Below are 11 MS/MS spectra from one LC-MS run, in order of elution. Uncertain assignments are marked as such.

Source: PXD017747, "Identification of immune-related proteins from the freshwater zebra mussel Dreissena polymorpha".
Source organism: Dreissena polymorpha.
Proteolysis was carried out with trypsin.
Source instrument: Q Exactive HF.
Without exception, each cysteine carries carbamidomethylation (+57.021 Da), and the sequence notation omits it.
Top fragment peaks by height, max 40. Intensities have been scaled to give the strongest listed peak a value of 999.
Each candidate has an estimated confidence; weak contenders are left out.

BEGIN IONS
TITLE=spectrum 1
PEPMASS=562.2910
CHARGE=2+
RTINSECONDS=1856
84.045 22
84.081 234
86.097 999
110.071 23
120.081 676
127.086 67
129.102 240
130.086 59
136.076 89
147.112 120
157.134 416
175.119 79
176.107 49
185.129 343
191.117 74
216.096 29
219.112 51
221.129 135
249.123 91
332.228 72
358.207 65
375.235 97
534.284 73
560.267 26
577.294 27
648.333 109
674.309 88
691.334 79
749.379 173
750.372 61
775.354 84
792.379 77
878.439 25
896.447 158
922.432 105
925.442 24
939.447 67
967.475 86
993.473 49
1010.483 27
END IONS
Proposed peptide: IAFTNSDGK(carb)K (prob. 85%) or other (prob. 15%)
Chemical formula: C48H78N14O17; Monoisotopic mass: 1122.5669 Da; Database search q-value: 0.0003; Residues the ladder does not order: S6-D7, G8-K9
Fragment assignments:
  86.097 Imm-L/I
  120.081 Imm-F
  157.134 a2
  185.129 b2
  129.102 y1-H2O
  84.081 Imm-K-NH3
  221.129 FT-CO internal
  147.112 y1
  922.432 y8-NH3
  375.235 y3
  249.123 FT internal
  674.309 y6-NH3
  775.354 y7-NH3
  691.334 y6
  792.379 y7
  191.117 AF-CO internal
  939.447 y8
  358.207 y3-NH3
  130.086 y1-NH3
  219.112 AF internal
  993.473 y9-NH3
  216.096 TN internal
  1010.483 y9
  577.294 y5
  560.267 y5-NH3

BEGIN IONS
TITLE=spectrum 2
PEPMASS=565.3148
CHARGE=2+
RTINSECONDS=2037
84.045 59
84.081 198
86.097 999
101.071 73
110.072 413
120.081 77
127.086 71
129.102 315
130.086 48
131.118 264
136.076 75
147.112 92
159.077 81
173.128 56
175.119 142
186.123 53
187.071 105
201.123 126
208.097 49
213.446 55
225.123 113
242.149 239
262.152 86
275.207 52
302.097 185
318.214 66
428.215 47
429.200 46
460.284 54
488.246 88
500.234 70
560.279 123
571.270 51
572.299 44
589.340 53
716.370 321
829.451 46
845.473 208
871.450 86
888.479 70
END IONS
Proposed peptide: IQADIEAAK(carb)K (prob. 85%) or other (prob. 15%)
Chemical formula: C48H84N14O17; Monoisotopic mass: 1128.6139 Da; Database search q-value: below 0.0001; Source protein: Arp2/3 complex 34 kDa subunit (DPMN_062582, A0A9D4C9Z3); Residues the ladder does not order: I1-Q2, A3-D4
Fragment assignments:
  86.097 Imm-L/I
  129.102 y1-H2O
  242.149 b2
  84.081 Imm-K-NH3
  225.123 b2-NH3
  147.112 y1
  871.450 y8-NH3
  101.071 Imm-Q
  888.479 y8
  318.214 y2
  84.045 Imm-E-H2O
  460.284 y4
  589.340 y5
  130.086 y1-NH3
  428.215 b4
  429.200 ADIE internal
  572.299 y5-NH3

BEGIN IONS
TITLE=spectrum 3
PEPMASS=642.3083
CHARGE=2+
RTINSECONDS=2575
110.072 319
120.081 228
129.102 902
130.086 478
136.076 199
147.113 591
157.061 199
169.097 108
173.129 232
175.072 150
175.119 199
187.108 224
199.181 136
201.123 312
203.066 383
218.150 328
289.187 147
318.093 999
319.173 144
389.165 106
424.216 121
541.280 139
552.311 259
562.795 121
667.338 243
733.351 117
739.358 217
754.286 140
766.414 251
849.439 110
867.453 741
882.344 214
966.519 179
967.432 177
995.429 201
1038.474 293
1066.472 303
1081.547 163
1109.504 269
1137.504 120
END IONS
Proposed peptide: SDDVTVDAGLAAK with a sodium ion in place of a proton (+21.982 Da); the site is not settled (prob. 90%)
Source protein: Annexin (DPMN_098065, A0A9D4R6A9)
Fragment assignments:
  318.093 b3
  129.102 y1-H2O
  867.453 y9
  147.113 y1
  130.086 y1-NH3
  203.066 b2
  218.150 y2
  201.123 y2-NH3
  1066.472 b11
  1038.474 a11
  1109.504 a12
  766.414 y8
  667.338 y7
  882.344 b9
  995.429 b10
  966.519 y10
  967.432 a10
  1081.547 y11
  175.072 a2
  289.187 y3
  754.286 b7
  541.280 y11++
  1137.504 b12
  849.439 y9-H2O

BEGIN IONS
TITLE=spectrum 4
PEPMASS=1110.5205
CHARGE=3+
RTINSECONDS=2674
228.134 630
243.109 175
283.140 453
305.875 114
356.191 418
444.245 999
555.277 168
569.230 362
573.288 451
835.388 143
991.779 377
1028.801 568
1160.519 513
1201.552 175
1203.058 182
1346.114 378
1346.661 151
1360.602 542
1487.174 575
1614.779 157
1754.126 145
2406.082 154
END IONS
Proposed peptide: INQPGQGGGDGISSGKRPFDAEPNNFDEPEAK via the M+1 peak (prob. 90%)
Chemical formula: C141H214N42O52; Monoisotopic mass: 3327.5392 Da; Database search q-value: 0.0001; Source protein: K Homology domain-containing protein (DPMN_150610, A0A9D4FE32); Residues the ladder does not order: I1-N2, P4-Q6, G7-D10, G11-D20, A21-E22, P23-N25, F26-D27, P29-K32
Fragment assignments:
  444.245 y4
  228.134 b2
  1487.174 y29++
  1360.602 y12
  1160.519 y10
  283.140 QPG internal
  573.288 y5
  356.191 b3
  1346.114 y26++
  1203.058 y22++
  243.109 NQ internal
  555.277 y5-H2O
  835.388 y7

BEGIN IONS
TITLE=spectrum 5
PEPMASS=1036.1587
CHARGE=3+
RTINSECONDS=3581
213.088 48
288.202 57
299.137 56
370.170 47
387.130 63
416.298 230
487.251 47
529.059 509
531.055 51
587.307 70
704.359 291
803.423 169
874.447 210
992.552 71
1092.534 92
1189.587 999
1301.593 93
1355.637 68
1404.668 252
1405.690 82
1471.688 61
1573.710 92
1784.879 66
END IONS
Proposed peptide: ASGTAVDDNKLN(deam)GNETLSQPSMAVGLTEER via the M+1 peak (prob. 40%) or ASGTAVDDNKLNGN(deam)ETLSQPSMAVGLTEER via the M+1 peak (prob. 10%) or ASGTAVDDN(deam)KLNGNETLSQPSMAVGLTEER via the M+1 peak (prob. 10%) or other (prob. 40%)
Fragment assignments (first sequence):
  1189.587 y11
  704.359 y6
  1404.668 y13
  803.423 y7
  1301.593 y24-NH3++
  1092.534 y10
  299.137 b4-H2O
  487.251 b6
  370.170 b5-H2O

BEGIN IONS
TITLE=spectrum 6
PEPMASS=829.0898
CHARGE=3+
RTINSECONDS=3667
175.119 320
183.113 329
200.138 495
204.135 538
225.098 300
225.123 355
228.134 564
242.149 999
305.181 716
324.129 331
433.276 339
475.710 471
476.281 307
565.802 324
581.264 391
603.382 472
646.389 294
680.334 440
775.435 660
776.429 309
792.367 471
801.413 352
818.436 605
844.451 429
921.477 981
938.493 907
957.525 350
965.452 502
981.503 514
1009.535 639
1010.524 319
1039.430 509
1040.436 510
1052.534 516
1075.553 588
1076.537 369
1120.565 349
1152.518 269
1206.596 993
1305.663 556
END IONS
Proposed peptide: IQVGTVHADPGMVQAYGDGLK(carb)TGK (prob. 90%)
Chemical formula: C107H173N31O35S; Monoisotopic mass: 2484.2431 Da; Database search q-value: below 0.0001; Source protein: Uncharacterized protein (DPMN_118122, A0A9D4JN80); Residues the ladder does not order: I1-Q2, V3-D9, P10-G11, G17-D18, G19-L20, G23-K24
Fragment assignments:
  242.149 b2
  1206.596 b12
  921.477 b9
  305.181 y3
  818.436 y8
  1075.553 b11
  228.134 QV internal
  1305.663 b13
  204.135 y2
  1052.534 y10
  981.503 y9
  200.138 QV-CO internal
  225.123 b2-NH3
  801.413 y8-NH3
  324.129 HAD internal
  476.281 y4
  646.389 y6

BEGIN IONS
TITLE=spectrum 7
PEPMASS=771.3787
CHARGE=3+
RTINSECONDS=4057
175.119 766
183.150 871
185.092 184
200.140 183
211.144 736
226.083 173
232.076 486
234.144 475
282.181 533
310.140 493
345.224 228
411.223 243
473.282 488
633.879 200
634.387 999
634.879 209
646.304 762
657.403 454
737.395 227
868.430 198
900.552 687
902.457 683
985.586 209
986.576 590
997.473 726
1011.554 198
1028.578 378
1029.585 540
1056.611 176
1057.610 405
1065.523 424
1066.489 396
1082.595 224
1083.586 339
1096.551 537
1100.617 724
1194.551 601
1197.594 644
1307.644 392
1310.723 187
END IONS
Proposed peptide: NQM(ox)DIATTLLEYGAKPDAESK via the M+1 peak (prob. 90%)
Chemical formula: C98H159N25O37S; Monoisotopic mass: 2310.1049 Da; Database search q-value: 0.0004; Source protein: Ankyrin (DPMN_032706, A0A9D4RKC4); Residues the ladder does not order: N1-L9, G13-K15, P16-E19, S20-K21
Fragment assignments:
  646.304 y6
  902.457 y9
  1194.551 y11
  234.144 y2
  1065.523 y10
  1307.644 y12
  226.083 b2-NH3

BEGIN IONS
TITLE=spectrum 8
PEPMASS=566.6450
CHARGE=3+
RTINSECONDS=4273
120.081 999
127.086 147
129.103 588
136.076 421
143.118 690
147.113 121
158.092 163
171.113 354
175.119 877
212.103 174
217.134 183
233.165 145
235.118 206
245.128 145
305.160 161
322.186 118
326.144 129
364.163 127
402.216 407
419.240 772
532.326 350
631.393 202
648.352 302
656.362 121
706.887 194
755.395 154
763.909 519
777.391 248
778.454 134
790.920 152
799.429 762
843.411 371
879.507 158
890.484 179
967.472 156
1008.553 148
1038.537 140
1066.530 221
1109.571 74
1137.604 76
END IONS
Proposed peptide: VANTFRETFVLPFR via the M+1 peak (prob. 99%)
Chemical formula: C80H121N21O20; Monoisotopic mass: 1695.9097 Da; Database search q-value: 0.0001; Source protein: NADH dehydrogenase [ubiquinone] 1 beta subcomplex subunit 10 (DPMN_024035, A0A9D4RBX6); Residues the ladder does not order: F5-R6
Fragment assignments:
  120.081 Imm-F
  175.119 y1
  419.240 y3
  799.429 y13++
  143.118 a2
  763.909 y12++
  402.216 y3-NH3
  171.113 b2
  532.326 y4
  1066.530 b9
  631.393 y5
  706.887 y11++
  217.134 PF-CO internal
  158.092 y1-NH3
  305.160 y2-NH3
  879.507 y7
  755.395 y12-NH3++
  790.920 y13-NH3++
  1008.553 y8
  245.128 PF internal
  1038.537 a9
  778.454 y6
  656.362 y10++
  322.186 y2

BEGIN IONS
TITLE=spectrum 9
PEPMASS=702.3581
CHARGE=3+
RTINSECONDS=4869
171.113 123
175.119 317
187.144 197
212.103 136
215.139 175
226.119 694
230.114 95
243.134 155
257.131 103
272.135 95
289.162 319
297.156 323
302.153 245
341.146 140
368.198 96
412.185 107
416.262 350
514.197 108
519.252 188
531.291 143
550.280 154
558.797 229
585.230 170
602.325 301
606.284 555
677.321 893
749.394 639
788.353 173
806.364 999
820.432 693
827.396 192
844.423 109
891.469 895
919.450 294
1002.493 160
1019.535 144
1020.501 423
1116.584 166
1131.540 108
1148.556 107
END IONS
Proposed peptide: IGMLEEK(carb)LQTLEASTENR (prob. 90%)
Chemical formula: C87H149N25O33S; Monoisotopic mass: 2104.0470 Da; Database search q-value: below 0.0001; Source protein: Coronin (DPMN_178952, A0A9D4EDQ1); Residues the ladder does not order: I1-G2, L4-K7, T15-E16
Fragment assignments:
  806.364 y7
  677.321 y6
  606.284 y5
  1020.501 y9
  289.162 y2
  175.119 y1
  919.450 y8
  302.153 b3
  187.144 TL-CO internal
  827.396 b7-NH3
  519.252 y4
  215.139 TL internal
  788.353 y7-H2O
  1002.493 y9-H2O
  243.134 LE internal
  212.103 QT-H2O internal
  171.113 b2
  844.423 b7
  1148.556 y10
  272.135 y2-NH3
  230.114 QT internal

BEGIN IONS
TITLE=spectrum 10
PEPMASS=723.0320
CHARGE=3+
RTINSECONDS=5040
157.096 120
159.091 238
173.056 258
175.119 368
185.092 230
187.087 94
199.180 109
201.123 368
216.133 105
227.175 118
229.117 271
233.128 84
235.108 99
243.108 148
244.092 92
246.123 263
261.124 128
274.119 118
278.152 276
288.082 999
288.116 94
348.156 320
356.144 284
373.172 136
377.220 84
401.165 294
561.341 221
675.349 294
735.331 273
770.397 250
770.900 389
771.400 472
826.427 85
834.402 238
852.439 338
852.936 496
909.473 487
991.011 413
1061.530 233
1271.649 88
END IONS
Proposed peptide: DGDLLLDFSKNLVNEDVMK via the M+2 peak (prob. 99%)
Chemical formula: C94H153N23O33S; Monoisotopic mass: 2164.0722 Da; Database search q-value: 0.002; Source protein: Glucose-6-phosphate isomerase (DPMN_173383, A0A9D4E2K9); Residues the ladder does not order: D1-G2, L6-K10, N11-L12, N14-D16, M18-K19
Fragment assignments:
  288.082 b3
  401.165 b4
  278.152 y2
  735.331 y6
  173.056 b2
  834.402 y7
  1061.530 y9
  373.172 a4
  261.124 y2-NH3
  826.427 y14++
  377.220 y3

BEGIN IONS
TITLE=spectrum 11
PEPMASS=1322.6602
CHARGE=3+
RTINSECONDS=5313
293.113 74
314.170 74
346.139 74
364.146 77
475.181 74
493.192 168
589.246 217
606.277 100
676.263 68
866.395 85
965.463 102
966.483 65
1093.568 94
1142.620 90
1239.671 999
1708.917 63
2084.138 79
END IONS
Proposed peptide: EYAEILTSPEDGYN(deam)VTVLFDLENIPPNWEELVKK (prob. 30%) or EYAEILTSPEDGYNVTVLFDLENIPPNWEELVKK via the M+1 peak (prob. 25%) or EYAEILTSPEDGYNVTVLFDLEN(deam)IPPNWEELVKK (prob. 5%) or other (prob. 40%)
Either deamidation, or the instrument picked a heavier isotope.
Fragment assignments (first sequence):
  1239.671 y10
  493.192 b4
  606.277 b5
  1142.620 y9
  364.146 b3
  346.139 b3-H2O
  314.170 AEI internal
  293.113 b2
  475.181 b4-H2O
  1708.917 y14